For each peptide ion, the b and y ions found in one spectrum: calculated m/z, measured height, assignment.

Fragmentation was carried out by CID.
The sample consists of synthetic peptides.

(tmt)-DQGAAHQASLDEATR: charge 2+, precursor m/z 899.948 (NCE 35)
345.197 | 430 (b1)
347.204 | 170 (y3)
431.717 | 10 (y8^2)
469.238 | 100 (b7^2)
473.256 | 180 (b2)
476.246 | 999 (y4)
504.757 | 90 (b8^2)
530.277 | 250 (b3)
548.273 | 50 (b9^2)
564.276 | 20 (y10^2)
591.273 | 140 (y5)
599.794 | 20 (y11^2)
601.314 | 539 (b4)
604.815 | 10 (b10^2)
662.328 | 220 (b11^2)
663.823 | 40 (y13^2)
672.351 | 609 (b5)
704.357 | 100 (y6)
726.849 | 160 (b12^2)
727.853 | 50 (y14^2)
762.368 | 70 (b13^2)
791.389 | 320 (y7)
809.410 | 490 (b6)
812.892 | 70 (b14^2)
862.427 | 480 (y8)
937.469 | 410 (b7)
990.485 | 370 (y9)
1008.506 | 260 (b8)
1095.538 | 60 (b9)
1127.544 | 649 (y10)
1198.581 | 380 (y11)
1208.622 | 80 (b10)
1269.618 | 120 (y12)
1323.649 | 989 (b11)
1326.640 | 300 (y13)
1452.692 | 140 (b12)
1454.698 | 290 (y14)
1523.729 | 40 (b13)
1624.776 | 70 (b14)

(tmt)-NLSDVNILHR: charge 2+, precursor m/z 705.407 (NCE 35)
312.178 | 40 (y2)
344.213 | 220 (b1)
376.232 | 10 (y6^2)
425.262 | 50 (y3)
457.297 | 140 (b2)
538.346 | 40 (y4)
544.329 | 80 (b3)
618.351 | 80 (b9^2)
652.389 | 90 (y5)
659.356 | 999 (b4)
751.457 | 969 (y6)
758.425 | 90 (b5)
866.484 | 90 (y7)
872.468 | 260 (b6)
953.516 | 250 (y8)
985.552 | 260 (b7)
1066.600 | 160 (y9)
1098.636 | 330 (b8)
1235.695 | 180 (b9)

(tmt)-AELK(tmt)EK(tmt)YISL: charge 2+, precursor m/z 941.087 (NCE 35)
301.207 | 20 (b1)
430.250 | 70 (b2)
515.321 | 30 (b5^2)
543.334 | 40 (b3)
669.924 | 30 (y7^2)
693.950 | 350 (b6^2)
726.466 | 160 (y8^2)
775.482 | 999 (b7^2)
790.987 | 90 (y9^2)
832.023 | 739 (b8^2)
852.539 | 170 (y5)
875.540 | 400 (b9^2)
900.592 | 100 (b4)
981.582 | 90 (y6)
1029.635 | 170 (b5)
1338.840 | 70 (y7)
1451.924 | 70 (y8)
1580.966 | 40 (y9)

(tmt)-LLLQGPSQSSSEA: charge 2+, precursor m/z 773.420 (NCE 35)
306.130 | 50 (y3)
343.254 | 150 (b1)
393.162 | 50 (y4)
456.338 | 370 (b2)
480.194 | 150 (y5)
569.422 | 579 (b3)
608.252 | 110 (y6)
695.284 | 40 (y7)
697.481 | 999 (b4)
754.502 | 270 (b5)
792.337 | 150 (y8)
849.358 | 759 (y9)
851.555 | 20 (b6)
938.587 | 130 (b7)
977.417 | 480 (y10)
1066.646 | 549 (b8)
1090.501 | 320 (y11)
1153.678 | 200 (b9)
1203.585 | 130 (y12)
1240.710 | 230 (b10)
1327.742 | 170 (b11)

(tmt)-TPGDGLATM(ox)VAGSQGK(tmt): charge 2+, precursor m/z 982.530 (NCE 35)
331.218 | 170 (b1)
376.276 | 50 (y1)
433.297 | 100 (y2)
485.292 | 20 (b3)
511.779 | 20 (y8^2)
561.356 | 50 (y3)
600.319 | 999 (b4)
648.388 | 60 (y4)
657.341 | 80 (b5)
705.409 | 220 (y5)
770.425 | 110 (b6)
776.446 | 250 (y6)
817.424 | 589 (y15^2)
841.462 | 100 (b7)
875.515 | 100 (y7)
942.509 | 310 (b8)
1022.550 | 70 (y8)
1089.545 | 30 (b9)
1123.598 | 80 (y9)
1188.613 | 70 (b10)
1194.635 | 90 (y10)
1259.650 | 70 (b11)
1307.719 | 10 (y11)
1316.672 | 30 (b12)
1364.740 | 729 (y12)
1403.704 | 20 (b13)
1479.767 | 10 (y13)
1531.762 | 30 (b14)
1588.784 | 20 (b15)
1633.842 | 270 (y15)

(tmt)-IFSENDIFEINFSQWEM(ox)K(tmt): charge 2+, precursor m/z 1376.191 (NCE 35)
490.323 | 70 (b2)
523.311 | 40 (y2)
577.355 | 60 (b3)
652.354 | 40 (y3)
706.397 | 140 (b4)
820.440 | 110 (b5)
838.433 | 90 (y4)
935.467 | 999 (b6)
966.492 | 40 (y5)
1048.551 | 410 (b7)
1053.524 | 120 (y6)
1195.620 | 280 (b8)
1200.592 | 100 (y7)
1314.635 | 330 (y8)
1324.662 | 490 (b9)
1427.719 | 150 (y9)
1437.746 | 370 (b10)
1551.789 | 160 (b11)
1556.762 | 130 (y10)
1698.858 | 130 (b12)
1703.830 | 190 (y11)
1785.890 | 40 (b13)
1816.914 | 180 (y12)
1913.948 | 70 (b14)
1931.941 | 30 (y13)

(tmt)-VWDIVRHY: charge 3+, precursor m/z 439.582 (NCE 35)
182.081 | 140 (y1)
238.124 | 10 (y3^2)
287.658 | 70 (y4^2)
319.140 | 40 (y2)
329.239 | 70 (b1)
344.200 | 809 (y5^2)
401.714 | 40 (y6^2)
475.241 | 230 (y3)
494.754 | 10 (y7^2)
499.803 | 300 (b6^2)
515.318 | 40 (b2)
568.332 | 999 (b7^2)
574.310 | 490 (y4)
630.345 | 839 (b3)
687.394 | 50 (y5)
743.429 | 100 (b4)
802.421 | 20 (y6)
842.497 | 10 (b5)

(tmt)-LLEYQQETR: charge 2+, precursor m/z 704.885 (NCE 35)
276.167 | 230 (y2)
331.167 | 10 (y5^2)
343.254 | 519 (b1)
405.209 | 40 (y3)
456.338 | 340 (b2)
477.220 | 20 (y7^2)
533.268 | 120 (y4)
533.762 | 50 (y8^2)
585.381 | 999 (b3)
661.326 | 210 (y5)
748.444 | 350 (b4)
824.390 | 779 (y6)
876.503 | 450 (b5)
953.432 | 460 (y7)
1004.561 | 280 (b6)
1066.516 | 939 (y8)
1133.604 | 440 (b7)
1234.652 | 270 (b8)